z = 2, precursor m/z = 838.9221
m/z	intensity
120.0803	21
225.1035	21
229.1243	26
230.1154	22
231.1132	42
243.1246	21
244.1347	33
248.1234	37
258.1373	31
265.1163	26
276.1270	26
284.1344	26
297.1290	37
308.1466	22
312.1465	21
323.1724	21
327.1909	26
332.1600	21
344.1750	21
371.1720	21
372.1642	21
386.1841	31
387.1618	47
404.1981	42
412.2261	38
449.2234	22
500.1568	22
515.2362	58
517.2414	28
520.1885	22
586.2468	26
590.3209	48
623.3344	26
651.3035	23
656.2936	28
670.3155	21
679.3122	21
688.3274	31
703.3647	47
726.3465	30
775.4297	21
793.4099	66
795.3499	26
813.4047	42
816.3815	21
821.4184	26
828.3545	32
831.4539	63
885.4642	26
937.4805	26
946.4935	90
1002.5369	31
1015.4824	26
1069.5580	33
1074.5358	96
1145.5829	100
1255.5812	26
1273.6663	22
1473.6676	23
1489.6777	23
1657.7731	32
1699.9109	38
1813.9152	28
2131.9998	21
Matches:
* QFQQAQDQLSGALSR (0.90)
Modified residues: none
Calculated mass: 1675.8278 Da
Cleavages seen: 7 of 14
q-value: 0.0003
Order taken from the database: Q1-F2, Q8-L9, S10-R15
Assignments:
- 120.08: imm(F)
- 244.13: y2-H2O
- 276.13: b2
- 386.18: b3-H2O
- 387.16: b3-NH3
- 404.20: b3
- 586.25: b5-NH3
- 590.32: y6
- 828.35: b7-H2O
- 831.45: y8
- 946.49: y9
- 1074.54: y10
- 1145.58: y11
- 1273.67: y12

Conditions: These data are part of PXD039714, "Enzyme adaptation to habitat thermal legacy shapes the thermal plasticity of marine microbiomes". Native proteomes of marine sediment microbial communities from sites along a latitudinal temperature gradient were analysed by shotgun proteomics. The study asks whether enzyme thermal adaptation to habitat temperature (mean annual temperature and variability) explains microbiome thermal plasticity. Digest: trypsin. Note that the instrument was TripleTOF 5600.